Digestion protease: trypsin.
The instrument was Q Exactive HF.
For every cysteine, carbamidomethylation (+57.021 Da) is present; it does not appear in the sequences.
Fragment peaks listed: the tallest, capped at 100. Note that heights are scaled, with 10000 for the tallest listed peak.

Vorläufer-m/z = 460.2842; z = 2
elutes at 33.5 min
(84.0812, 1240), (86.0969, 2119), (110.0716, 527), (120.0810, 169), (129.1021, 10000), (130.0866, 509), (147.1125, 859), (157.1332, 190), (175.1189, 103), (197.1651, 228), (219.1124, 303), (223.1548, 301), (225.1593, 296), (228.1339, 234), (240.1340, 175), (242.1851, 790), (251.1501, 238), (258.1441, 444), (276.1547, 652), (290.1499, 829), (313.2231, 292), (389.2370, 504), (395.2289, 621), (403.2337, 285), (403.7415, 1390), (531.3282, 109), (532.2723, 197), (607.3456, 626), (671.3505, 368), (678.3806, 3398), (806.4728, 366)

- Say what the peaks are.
  y1 +K	147.1125
y2 +E	276.1547
y3 +L	389.2370
y5 +FA	607.3456
y6 +A	678.3806
y7 +K	806.4728
y7²⁺	403.7415
b2 +LK	242.1851
b3 +A	313.2231
b5 +FA	531.3282
y1-H2O	129.1021
y1-NH3	130.0866
y2-H2O	258.1441
y7-NH3²⁺	395.2289
b2-NH3	225.1593
AF internal	219.1124
AFA internal	290.1499
AFAL internal	403.2337
immonium K-NH3	84.0812
immonium L/I	86.0969
immonium F	120.0810

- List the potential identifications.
  LKAFALEK
How sure: very strong, 99%

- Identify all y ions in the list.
  y1, y2, y3, y5, y6 and y7.

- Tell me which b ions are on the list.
  b2, b3 and b5.

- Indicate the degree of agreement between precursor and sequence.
  By calculation the m/z is 460.2842, which means an error of 0.0 ppm.